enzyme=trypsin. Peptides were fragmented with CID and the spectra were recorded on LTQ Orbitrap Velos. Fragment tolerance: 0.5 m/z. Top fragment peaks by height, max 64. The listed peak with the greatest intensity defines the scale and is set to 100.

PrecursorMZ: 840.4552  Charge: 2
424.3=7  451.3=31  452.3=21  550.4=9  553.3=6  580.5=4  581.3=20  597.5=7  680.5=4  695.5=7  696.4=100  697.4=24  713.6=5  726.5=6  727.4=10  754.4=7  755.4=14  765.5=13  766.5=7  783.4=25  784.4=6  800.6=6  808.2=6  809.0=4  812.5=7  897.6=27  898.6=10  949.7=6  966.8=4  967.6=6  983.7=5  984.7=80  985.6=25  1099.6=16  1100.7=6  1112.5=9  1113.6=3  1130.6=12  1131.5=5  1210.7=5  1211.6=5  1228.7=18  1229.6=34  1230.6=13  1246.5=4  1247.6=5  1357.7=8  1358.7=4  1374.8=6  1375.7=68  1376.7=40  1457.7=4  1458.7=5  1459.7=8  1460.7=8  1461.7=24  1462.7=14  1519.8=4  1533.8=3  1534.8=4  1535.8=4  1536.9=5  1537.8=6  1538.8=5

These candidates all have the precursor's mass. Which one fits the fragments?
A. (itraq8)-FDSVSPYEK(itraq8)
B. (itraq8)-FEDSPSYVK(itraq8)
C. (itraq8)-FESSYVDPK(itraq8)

Best fit: B

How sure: 0.99
Labelled peaks:
| m/z | ion |
|---|---|
| 424.3 | a1 |
| 451.3 | y1 |
| 452.3 | b1 |
| 550.4 | y2 |
| 553.3 | a2 |
| 581.3 | b2 |
| 695.5 | y3-18 |
| 696.4 | b3 |
| 697.4 | b3 iso1 |
| 713.6 | y3 |
| 755.4 | a4 |
| 765.5 | b4-18 |
| 766.5 | b4-18 iso1 |
| 783.4 | b4 |
| 784.4 | b4 iso1 |
| 800.6 | y4 |
| 897.6 | y5 |
| 898.6 | y5 iso1 |
| 984.7 | y6 |
| 985.6 | y6 iso1 |
| 1099.6 | y7 |
| 1100.7 | y7 iso1 |
| 1112.5 | b7-18 |
| 1130.6 | b7 |
| 1131.5 | b7 iso1 |
| 1210.7 | y8-18 |
| 1228.7 | y8 |
| 1229.6 | b8 |
| 1230.6 | b8 iso1 |